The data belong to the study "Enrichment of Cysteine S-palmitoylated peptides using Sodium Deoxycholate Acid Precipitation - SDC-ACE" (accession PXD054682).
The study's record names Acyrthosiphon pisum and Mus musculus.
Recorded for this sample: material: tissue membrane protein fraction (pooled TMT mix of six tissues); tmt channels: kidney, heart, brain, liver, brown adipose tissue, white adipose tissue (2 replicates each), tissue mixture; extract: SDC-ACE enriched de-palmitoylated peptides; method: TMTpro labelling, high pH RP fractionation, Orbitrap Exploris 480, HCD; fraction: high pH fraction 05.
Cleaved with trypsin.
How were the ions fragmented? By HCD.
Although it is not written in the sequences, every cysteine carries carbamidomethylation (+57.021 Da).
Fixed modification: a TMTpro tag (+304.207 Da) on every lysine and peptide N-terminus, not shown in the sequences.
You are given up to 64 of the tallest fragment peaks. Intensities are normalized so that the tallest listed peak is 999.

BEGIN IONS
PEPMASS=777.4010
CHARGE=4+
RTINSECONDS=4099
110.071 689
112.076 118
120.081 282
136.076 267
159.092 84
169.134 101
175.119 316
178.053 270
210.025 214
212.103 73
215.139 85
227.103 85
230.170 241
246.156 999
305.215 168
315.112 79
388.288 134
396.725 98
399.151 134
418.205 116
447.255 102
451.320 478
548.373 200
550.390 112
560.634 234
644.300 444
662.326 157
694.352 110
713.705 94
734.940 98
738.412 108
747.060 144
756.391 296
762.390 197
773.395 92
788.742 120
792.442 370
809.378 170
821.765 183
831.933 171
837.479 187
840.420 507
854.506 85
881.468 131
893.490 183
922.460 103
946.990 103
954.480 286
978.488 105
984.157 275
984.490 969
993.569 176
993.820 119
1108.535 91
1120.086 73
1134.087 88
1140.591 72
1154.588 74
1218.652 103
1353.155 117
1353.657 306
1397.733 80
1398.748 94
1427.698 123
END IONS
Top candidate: ETVTRPCFRLDVMQTQPVPEGDAR
Confidence: high
Modified residues: only the fixed ones | Monoisotopic mass: 3105.5660 Da | Mass error: +2.9 ppm | Share of listed intensity explained: 38% | Backbone bonds with an ion: 9 of 23 | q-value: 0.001 | Precursor neutral mass: 3105.575 Da
Matched peaks: 120.081: imm. F; 175.119: y1+; 246.156: y2+; 305.215: intact tag; 399.151: internal PEGD; 418.205: y4+; 560.634: b11+++; 644.300: y6+; 713.705: b15+++; 756.391: b16+++; 788.742: b17+++; 821.765: b18+++; 831.933: b11-NH3++; 840.420: y8+; 881.468: b12-NH3++; 946.990: b13-NH3++; 954.480: b22+++; 1108.535: y19++; 1134.087: b16++; 1427.698: y13+